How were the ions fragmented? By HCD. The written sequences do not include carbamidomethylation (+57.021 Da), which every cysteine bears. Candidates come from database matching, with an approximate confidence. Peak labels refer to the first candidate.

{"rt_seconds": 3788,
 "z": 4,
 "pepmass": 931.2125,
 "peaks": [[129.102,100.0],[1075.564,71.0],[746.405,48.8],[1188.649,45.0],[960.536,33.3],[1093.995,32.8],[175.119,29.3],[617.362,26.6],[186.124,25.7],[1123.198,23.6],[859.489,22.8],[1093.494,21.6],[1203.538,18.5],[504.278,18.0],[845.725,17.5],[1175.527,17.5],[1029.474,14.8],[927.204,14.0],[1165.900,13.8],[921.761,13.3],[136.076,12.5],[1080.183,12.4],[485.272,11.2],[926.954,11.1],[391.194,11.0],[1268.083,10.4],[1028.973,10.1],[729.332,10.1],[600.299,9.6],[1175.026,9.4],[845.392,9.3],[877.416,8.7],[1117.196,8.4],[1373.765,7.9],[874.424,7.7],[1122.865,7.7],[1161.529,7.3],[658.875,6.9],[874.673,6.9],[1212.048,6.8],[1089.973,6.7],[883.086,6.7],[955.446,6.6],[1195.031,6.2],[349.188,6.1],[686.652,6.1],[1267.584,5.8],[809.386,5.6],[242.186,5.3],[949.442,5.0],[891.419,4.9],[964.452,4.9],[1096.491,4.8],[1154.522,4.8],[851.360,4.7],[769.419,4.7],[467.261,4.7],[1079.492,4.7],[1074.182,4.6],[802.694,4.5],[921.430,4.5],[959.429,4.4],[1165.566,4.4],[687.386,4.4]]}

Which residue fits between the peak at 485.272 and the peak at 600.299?
For a gap of 115.027, the match is aspartate (D), with residue mass 115.027.

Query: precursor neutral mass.
3720.821 Da, i.e. (m/z − 1.00728) × 4.

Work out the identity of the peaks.
175.12 y1 | 391.19 y3 | 504.28 y4 | 617.36 y5 | 746.41 y6 | 859.49 y7 | 960.54 y8 | 1075.56 y9 | 1188.65 y10 | 658.88 y11^2+ | 1373.77 y12 | 687.39 y12^2+ | 1122.87 y27^3+ | 1165.57 y28^3+ | 874.42 y28^4+ | 485.27 b5 | 600.30 b6 | 959.43 b9 | 1096.49 b10 | 809.39 b14^2+ | 964.45 b16^2+ | 1028.97 b17^2+ | 1093.49 b18^2+ | 729.33 b18^3+ | 1175.03 b19^2+ | 1203.54 b20^2+ | 802.69 b20^3+ | 1267.58 b21^2+ | 845.39 b21^3+ | 883.09 b22^3+ | 921.43 b23^3+ | 467.26 b5-18 | 955.45 b16-18^2+ | 1195.03 b20-17^2+ | 926.95 parent-17^4+ | 186.12 GK internal | 242.19 IK internal | 349.19 YGK internal | 136.08 imm(Y) | 845.73 b21^3+ isotope | 874.67 y28^4+ isotope | 921.76 b23^3+ isotope | 927.20 parent-17^4+ isotope | 1029.47 b17^2+ isotope | 1094.00 b18^2+ isotope | 1123.20 y27^3+ isotope | 1165.90 y28^3+ isotope | 1175.53 b19^2+ isotope | 1268.08 b21^2+ isotope

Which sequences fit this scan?
* GGIKEDTEEHHLRDYFEEYGKIDTIEIITDR (confidence 0.99)